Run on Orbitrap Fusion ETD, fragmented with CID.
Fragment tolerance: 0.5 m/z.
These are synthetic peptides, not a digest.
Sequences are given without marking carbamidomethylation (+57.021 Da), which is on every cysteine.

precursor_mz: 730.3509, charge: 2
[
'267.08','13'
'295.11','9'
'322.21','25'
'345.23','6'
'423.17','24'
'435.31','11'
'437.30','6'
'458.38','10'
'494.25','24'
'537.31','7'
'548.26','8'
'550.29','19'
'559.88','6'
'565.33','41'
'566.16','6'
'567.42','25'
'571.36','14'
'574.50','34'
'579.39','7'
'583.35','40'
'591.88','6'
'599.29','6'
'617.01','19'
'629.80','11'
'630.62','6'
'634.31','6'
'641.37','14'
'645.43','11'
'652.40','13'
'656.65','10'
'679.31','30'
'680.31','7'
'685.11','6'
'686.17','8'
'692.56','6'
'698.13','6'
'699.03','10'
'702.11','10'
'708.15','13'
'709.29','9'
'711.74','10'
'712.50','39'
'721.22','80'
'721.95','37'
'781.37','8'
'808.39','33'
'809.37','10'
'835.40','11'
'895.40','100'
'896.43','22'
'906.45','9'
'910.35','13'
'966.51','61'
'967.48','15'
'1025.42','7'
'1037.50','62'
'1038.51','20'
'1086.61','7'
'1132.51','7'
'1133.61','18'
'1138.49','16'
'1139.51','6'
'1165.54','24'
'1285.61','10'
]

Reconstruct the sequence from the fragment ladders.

Precursor m/z = 730.3509, charge = 2+, neutral mass = 1458.687 Da.

y series, reading in from the C-terminus, initial value water plus a proton (19.018):
y2 322.21: +303.19 = a mass that would fit F + R, or M(+15.99) + R
y3 435.31: +113.10 = L/I
y4 550.29: +114.98 = D
y5 679.31: +129.02 = E
y6 808.39: +129.08 = E
y7 895.40: +87.01 = S
y8 966.51: +71.11 = A
y9 1037.50: +70.99 = A
y10 1165.54: +128.04 = K/Q
Intact peptide (MH+) less the final y ion: 294.15 = a mass that would fit F + F, or F + M(+15.99), or M + Y, or M(+15.99) + M(+15.99)

Beginning at a proton (1.007), read the b ions from the N-terminus:
b2 295.11: +294.10 = a mass that would fit F + F, or F + M(+15.99), or M + Y, or M(+15.99) + M(+15.99)
b3 423.17: +128.06 = K/Q
b4 494.25: +71.08 = A
b5 565.33: +71.08 = A
b6 652.40: +87.07 = S
b7 781.37: +128.97 = E
b8 910.35: +128.98 = E
b9 1025.42: +115.07 = D
b10 1138.49: +113.07 = L/I
b11 1285.61: +147.12 = F
From: last b ion; to: whole peptide (MH+ - H2O); difference: 156.07 = R

These steps get as far as [294.10](K/Q)AASEEDLFR, leaving the gaps open. L is written for L/I.

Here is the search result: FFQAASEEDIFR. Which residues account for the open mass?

294.10 Da is FF, whose residues add up to 294.137.
Calculated mass 1458.678 Da; observed 1458.687 Da.

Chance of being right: 0.99
Peak identities: 267.08 is a2, 295.11 is b2, 322.21 is y2, 423.17 is b3, 435.31 is y3, 494.25 is b4, 537.31 is a5, 548.26 is b5-17, 550.29 is y4, 565.33 is b5, 566.16 is b5 13C, 574.50 is y10-18(2+), 583.35 is y10(2+), 634.31 is b6-18, 652.40 is b6, 679.31 is y5, 680.31 is y5 13C, 721.22 is p-18(2+), 781.37 is b7, 808.39 is y6, 809.37 is y6 13C, 895.40 is y7, 896.43 is y7 13C, 910.35 is b8, 966.51 is y8, 967.48 is y8 13C, 1025.42 is b9, 1037.50 is y9, 1038.51 is y9 13C, 1138.49 is b10, 1139.51 is b10 13C, 1165.54 is y10, 1285.61 is b11